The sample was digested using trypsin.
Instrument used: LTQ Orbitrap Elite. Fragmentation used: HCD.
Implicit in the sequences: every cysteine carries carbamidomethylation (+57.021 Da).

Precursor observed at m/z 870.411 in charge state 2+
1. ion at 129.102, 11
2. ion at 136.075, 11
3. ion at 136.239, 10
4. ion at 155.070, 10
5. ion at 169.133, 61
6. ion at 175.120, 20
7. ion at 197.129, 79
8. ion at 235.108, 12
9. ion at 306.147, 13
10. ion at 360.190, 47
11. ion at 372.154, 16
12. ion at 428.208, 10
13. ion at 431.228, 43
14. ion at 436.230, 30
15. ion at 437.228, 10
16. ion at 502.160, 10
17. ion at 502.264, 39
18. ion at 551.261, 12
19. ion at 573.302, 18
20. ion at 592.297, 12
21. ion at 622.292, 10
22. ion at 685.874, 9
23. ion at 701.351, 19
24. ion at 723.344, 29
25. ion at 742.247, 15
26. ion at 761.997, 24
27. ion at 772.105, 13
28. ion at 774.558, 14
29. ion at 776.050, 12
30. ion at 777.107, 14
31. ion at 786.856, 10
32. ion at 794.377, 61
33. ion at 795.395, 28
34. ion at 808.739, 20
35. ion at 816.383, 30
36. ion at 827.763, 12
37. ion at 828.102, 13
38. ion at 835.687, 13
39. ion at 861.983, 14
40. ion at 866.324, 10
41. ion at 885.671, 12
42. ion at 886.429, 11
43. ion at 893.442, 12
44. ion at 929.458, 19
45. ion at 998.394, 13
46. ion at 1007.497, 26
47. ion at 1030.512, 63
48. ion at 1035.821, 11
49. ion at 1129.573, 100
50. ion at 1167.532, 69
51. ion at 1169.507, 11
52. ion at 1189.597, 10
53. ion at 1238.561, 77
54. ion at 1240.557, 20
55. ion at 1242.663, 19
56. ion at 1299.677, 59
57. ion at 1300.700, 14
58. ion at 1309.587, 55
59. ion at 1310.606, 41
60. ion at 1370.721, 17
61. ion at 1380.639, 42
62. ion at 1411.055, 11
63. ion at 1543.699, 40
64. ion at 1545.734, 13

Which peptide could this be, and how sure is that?
PVYAAACNVATADFNR (very strong)

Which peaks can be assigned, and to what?
175.120 (y1+ +R) | 436.230 (y3+ +FN) | 551.261 (y4+ +D) | 622.292 (y5+ +A) | 723.344 (y6+ +T) | 794.377 (y7+ +A) | 893.442 (y8+ +V) | 1007.497 (y9+ +N) | 1167.532 (y10+ +C) | 1238.561 (y11+ +A) | 1309.587 (y12+ +A) | 1380.639 (y13+ +A) | 1543.699 (y14+ +Y) | 197.129 (b2+ +PV) | 360.190 (b3+ +Y) | 431.228 (b4+ +A) | 502.264 (b5+ +A) | 573.302 (b6+ +A) | 169.133 (a2+) | 235.108 (internal YA) | 306.147 (internal YAA) | 136.075 (immonium Y)

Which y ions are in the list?
y1, y3, y4, y5, y6, y7, y8, y9, y10, y11, y12, y13 and y14.

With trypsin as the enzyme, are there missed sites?
No missed cleavages.